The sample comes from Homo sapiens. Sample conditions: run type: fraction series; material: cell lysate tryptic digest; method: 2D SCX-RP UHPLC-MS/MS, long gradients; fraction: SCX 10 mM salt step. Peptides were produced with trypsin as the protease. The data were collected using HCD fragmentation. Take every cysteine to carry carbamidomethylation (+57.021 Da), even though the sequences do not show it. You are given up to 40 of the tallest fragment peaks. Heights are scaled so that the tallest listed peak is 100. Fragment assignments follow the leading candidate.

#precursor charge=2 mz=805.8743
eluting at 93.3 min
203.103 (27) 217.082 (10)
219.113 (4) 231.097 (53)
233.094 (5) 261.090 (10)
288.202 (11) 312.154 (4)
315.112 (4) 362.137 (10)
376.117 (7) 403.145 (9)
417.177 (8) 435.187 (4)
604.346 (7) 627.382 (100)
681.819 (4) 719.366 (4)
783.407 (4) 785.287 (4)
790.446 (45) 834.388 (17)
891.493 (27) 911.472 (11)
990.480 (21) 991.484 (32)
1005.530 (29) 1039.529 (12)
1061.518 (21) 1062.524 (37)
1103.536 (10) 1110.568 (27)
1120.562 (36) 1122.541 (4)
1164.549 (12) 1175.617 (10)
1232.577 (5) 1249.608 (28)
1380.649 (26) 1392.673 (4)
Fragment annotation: [(203.10, "a2"), (231.10, "b2"), (233.09, "internal-EM-CO"), (261.09, "internal-EM"), (288.20, "y2"), (362.14, "b3"), (376.12, "internal-MQ(+0.98)D"), (627.38, "y5"), (681.82, "y11-H2O 2+"), (790.45, "y6"), (891.49, "y7"), (1005.53, "y8"), (1103.54, "y9-NH3"), (1120.56, "y9"), (1232.58, "y10-NH3"), (1249.61, "y10"), (1380.65, "y11")]
Candidate sequences:
1. TEMQ(+0.98)DNTYPEILR, very strong
Mods: deamidation on Q4
Monoisotopic mass: 1609.7294 Da
Precursor mass error: +2.9 ppm
Matched intensity: 62%
Backbone bonds with an ion: 8 of 12
Precursor neutral mass: 1609.734 Da